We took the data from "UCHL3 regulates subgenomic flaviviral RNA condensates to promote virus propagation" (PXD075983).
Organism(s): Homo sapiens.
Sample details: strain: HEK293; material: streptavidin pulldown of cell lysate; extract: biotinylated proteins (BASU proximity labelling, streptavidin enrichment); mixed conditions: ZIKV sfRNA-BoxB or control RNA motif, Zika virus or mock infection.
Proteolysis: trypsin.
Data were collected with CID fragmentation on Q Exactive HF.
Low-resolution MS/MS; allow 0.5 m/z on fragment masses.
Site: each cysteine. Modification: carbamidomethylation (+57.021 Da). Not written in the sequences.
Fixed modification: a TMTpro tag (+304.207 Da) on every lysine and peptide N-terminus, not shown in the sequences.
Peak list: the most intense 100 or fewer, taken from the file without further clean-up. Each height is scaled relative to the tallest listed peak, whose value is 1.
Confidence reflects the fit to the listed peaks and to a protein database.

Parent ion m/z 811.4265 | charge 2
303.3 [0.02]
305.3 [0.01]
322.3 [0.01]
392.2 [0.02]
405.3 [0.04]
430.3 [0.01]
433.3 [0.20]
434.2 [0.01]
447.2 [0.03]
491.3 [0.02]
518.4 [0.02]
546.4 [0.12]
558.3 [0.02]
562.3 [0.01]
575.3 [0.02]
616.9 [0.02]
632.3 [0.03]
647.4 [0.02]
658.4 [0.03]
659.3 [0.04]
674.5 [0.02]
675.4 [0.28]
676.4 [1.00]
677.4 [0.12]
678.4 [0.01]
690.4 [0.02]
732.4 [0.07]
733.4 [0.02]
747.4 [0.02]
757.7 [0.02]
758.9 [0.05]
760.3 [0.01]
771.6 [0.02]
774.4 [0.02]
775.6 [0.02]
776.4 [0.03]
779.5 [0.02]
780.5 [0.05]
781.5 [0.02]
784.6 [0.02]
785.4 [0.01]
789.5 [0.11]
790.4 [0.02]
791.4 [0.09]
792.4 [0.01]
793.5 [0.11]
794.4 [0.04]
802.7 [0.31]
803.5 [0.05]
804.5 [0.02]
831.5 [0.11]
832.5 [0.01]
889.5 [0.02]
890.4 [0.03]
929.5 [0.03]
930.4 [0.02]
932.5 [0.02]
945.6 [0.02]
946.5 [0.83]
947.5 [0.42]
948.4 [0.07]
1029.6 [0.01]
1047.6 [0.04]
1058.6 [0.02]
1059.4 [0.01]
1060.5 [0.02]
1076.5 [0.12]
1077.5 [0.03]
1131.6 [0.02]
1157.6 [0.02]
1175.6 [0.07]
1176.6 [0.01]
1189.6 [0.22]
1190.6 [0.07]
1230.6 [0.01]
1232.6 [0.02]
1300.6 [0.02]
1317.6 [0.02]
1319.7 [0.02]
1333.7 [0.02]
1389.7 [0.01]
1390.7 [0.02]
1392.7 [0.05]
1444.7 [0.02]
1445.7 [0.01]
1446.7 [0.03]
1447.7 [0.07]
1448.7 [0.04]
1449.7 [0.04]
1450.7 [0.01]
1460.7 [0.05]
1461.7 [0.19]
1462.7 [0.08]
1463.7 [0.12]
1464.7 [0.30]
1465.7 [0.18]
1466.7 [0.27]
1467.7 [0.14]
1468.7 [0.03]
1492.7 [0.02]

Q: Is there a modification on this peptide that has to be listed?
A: Modifications to report: none.

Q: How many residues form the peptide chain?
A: Number of residues: 12.

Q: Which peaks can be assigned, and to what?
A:
mz,ion
405.3,a1
433.3,b1
434.2,b1+i
447.2,y4
518.4,a2
546.4,b2
575.3,y5
647.4,a3
659.3,y6-NH3
675.4,b3
676.4,y6
677.4,y6+i
732.4,b4
733.4,b4+i
774.4,y7-NH3
791.4,y7
792.4,y7+i
802.7,parent-H2O²⁺
831.5,b5
832.5,b5+i
890.4,y8
946.5,b6
947.5,y9
948.4,y9+i
1047.6,b7
1058.6,y10-H2O
1076.5,y10
1077.5,y10+i
1175.6,b8
1176.6,b8+i
1189.6,y11
1190.6,y11+i
1232.6,b9
1447.7,b11
1448.7,b11+i

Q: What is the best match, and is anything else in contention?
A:
#1 QLEGVDTQGTNR: very high

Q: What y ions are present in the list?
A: y4, y5, y6, y7, y8, y9, y10 and y11.

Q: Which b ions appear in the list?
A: b1, b2, b3, b4, b5, b6, b7, b8, b9 and b11.

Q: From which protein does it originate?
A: Histone-lysine N-methyltransferase SETD1A (SETD1A, O15047), residues 1520 to 1531.